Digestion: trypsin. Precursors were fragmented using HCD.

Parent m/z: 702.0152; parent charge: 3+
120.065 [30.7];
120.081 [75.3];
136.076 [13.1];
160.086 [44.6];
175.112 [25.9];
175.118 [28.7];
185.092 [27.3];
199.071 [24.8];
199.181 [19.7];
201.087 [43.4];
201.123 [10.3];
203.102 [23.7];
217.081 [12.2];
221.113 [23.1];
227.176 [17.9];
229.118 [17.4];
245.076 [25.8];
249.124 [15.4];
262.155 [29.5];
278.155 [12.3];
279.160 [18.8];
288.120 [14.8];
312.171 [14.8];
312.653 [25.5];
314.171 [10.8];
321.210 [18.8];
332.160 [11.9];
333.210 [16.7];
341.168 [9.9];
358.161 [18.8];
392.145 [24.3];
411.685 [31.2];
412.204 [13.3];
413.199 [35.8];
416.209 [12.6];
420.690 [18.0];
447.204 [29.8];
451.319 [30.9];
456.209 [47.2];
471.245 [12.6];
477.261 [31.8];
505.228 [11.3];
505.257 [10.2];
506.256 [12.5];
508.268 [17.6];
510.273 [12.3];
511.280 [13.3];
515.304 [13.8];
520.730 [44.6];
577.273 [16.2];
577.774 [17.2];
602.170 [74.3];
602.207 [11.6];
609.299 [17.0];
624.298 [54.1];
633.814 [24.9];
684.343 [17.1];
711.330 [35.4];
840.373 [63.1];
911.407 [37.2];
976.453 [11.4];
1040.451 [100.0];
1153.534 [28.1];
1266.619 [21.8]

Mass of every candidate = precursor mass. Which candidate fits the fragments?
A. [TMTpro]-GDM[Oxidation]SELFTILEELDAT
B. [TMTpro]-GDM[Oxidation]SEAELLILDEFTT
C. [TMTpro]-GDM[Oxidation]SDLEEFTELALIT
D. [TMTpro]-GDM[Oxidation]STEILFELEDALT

Option: B; peptide: [TMTpro]-GDM[Oxidation]SEAELLILDEFTT. Matched b and y ions stand at 5 for A, 10 for B, 4 for C and 4 for D.

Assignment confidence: secure, 99%
Fragment matches: 1040.451 = b7 | 120.081 = imm F | 840.373 = b5 | 624.298 = b3 | 911.407 = b6 | 711.330 = b4 | 477.261 = b2 | 120.065 = y1 | 1153.534 = b8 | 392.145 = internal DEF | 203.102 = y2-H2O | 221.113 = y2 | 1266.619 = b9 | 358.161 = internal LDE | 288.120 = internal SEA | 471.245 = internal ILDE | 976.453 = b7-CH4SO | 505.228 = internal LDEF | 314.171 = internal AEL